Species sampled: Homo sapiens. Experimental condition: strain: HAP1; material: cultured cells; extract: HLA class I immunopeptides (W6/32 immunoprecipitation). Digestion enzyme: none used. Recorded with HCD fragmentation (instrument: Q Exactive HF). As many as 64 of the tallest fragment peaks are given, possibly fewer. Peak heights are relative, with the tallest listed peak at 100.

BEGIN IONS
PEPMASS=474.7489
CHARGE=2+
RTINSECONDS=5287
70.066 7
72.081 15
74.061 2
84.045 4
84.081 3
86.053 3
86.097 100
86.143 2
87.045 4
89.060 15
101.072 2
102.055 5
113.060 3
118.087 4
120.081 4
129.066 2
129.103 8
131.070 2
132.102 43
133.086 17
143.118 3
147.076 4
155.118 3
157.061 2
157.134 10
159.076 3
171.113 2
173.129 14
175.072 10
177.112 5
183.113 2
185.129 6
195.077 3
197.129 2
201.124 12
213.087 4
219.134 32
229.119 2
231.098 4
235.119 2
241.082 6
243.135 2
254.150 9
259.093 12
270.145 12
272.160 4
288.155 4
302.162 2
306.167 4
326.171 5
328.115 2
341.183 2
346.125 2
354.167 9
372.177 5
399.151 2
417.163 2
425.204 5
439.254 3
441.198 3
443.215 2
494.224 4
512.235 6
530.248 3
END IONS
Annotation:
ion	m/z
y1 +L	132.102
y2 +S	219.134
y3 +S	306.167
b2 +EE	259.093
b3 +I	372.177
b4 +A	443.215
b5 +S	530.248
y2-H2O	201.124
y3-H2O	288.155
b2-H2O	241.082
b3-H2O	354.167
b4-H2O	425.204
b5-H2O	512.235
a1	102.055
a2	231.098
int(SS-CO)	147.076
int(SS-H2O)	157.061
int(IA-CO)	157.134
int(AS)	159.076
int(SS)	175.072
int(IA)	185.129
int(EI)	243.135
int(IAS-H2O)	254.150
int(IAS)	272.160
imm E-H2O	84.045
imm L/I	86.097
Assignment: EEIASISSL - 99%
Modified residues: none
Chemical formula: C40H69N9O17
Monoisotopic mass: 947.4811 Da
Matched intensity: 65%
Bond coverage: 7 of 8
From protein: Rab GTPase-binding effector protein 1 (RABEP1, Q15276)
Protein positions: 736-744